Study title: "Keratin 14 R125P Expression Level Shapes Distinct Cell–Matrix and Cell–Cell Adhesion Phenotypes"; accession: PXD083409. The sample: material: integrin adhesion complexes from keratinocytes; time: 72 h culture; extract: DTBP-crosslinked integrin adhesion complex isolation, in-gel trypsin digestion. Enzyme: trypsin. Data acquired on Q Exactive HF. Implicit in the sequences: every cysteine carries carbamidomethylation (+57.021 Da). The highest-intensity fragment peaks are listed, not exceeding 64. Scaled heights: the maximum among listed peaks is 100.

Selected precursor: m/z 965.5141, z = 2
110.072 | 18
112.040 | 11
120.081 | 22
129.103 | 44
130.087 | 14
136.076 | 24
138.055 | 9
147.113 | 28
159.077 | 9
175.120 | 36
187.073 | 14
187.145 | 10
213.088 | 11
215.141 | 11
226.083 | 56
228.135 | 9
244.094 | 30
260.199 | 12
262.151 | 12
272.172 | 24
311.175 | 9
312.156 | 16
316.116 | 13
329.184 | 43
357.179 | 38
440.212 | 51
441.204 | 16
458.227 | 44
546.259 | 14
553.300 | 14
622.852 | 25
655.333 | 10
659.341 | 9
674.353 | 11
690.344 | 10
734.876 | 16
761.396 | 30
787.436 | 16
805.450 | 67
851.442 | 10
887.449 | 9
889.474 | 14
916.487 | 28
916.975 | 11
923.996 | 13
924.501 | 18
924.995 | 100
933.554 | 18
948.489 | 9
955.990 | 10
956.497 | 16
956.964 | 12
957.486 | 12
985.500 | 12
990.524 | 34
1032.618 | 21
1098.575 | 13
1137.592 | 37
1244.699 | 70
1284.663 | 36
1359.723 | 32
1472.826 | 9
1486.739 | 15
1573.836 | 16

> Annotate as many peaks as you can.
147.113 is y1; 260.199 is y2; 805.450 is y7; 933.554 is y8; 1032.618 is y9; 1244.699 is y11; 622.852 is y11^2; 1359.723 is y12; 787.436 is y14^2; 244.094 is b2; 357.179 is b3; 458.227 is b4; 129.103 is y1-H2O; 130.087 is y1-NH3; 226.083 is b2-H2O; 440.212 is b4-H2O; 441.204 is b4-NH3; 553.300 is b5-H2O; 329.184 is a3; 159.077 is internal-GE-CO; 187.073 is internal-GE; 187.145 is internal-IT-CO; 213.088 is internal-DP; 215.141 is internal-IT; 228.135 is internal-NI; 312.156 is internal-PDV; 546.259 is internal-PGEYV; 659.341 is internal-PGEYVI; 136.076 is imm. Y

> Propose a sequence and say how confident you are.
(ac)-SNITIDPDVKPGEYVIK
Assignment confidence: 99%
Not ruled out: nothing close

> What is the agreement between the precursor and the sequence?
The deviation from the calculated m/z of 965.5120 is +2.1 ppm.